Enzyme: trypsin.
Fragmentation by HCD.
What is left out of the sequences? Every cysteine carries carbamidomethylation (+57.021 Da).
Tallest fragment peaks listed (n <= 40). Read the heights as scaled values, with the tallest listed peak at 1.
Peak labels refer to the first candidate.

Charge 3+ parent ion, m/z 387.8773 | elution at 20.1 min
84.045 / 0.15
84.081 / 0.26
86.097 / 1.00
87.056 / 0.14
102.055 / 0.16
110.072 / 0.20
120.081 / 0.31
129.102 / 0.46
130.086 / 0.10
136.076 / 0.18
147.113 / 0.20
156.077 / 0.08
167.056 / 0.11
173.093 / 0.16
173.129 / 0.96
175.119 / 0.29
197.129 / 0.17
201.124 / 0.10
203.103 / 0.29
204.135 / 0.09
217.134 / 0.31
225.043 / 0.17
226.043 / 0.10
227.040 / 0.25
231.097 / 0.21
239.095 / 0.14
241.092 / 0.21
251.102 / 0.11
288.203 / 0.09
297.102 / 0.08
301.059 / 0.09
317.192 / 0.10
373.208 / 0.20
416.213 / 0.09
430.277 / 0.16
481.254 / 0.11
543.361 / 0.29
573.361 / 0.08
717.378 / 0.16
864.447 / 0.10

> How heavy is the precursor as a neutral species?
1160.610 Da, which is the difference m/z − 1.00728 multiplied by 3.

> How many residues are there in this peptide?
The peptide has 10 residues.

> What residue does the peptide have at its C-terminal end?
Residue: lysine (K).

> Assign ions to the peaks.
147.113 y(1) +K; 373.208 y(3) +PE; 717.378 y(6) +SEK; 864.447 y(7) +F; 481.254 y(8)(2+) +P; 201.124 b(2) +SI; 129.102 y(1)-H2O; 130.086 y(1)-NH3; 173.129 a(2); 84.045 E-H2O immonium; 84.081 K-NH3 immonium; 86.097 L/I immonium; 102.055 E immonium; 120.081 F immonium

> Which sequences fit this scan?
SIPFSEKPEK (confidence 0.99)

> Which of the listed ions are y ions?
y1, y3, y6, y7 and y8.

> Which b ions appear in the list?
b2.

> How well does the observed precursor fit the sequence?
Theoretical m/z 387.8765; mass error +2.0 ppm.

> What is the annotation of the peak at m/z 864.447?
At m/z 864.447 the ion is y(7), which denotes the last 7 residues (FSEKPEK), charge 1+.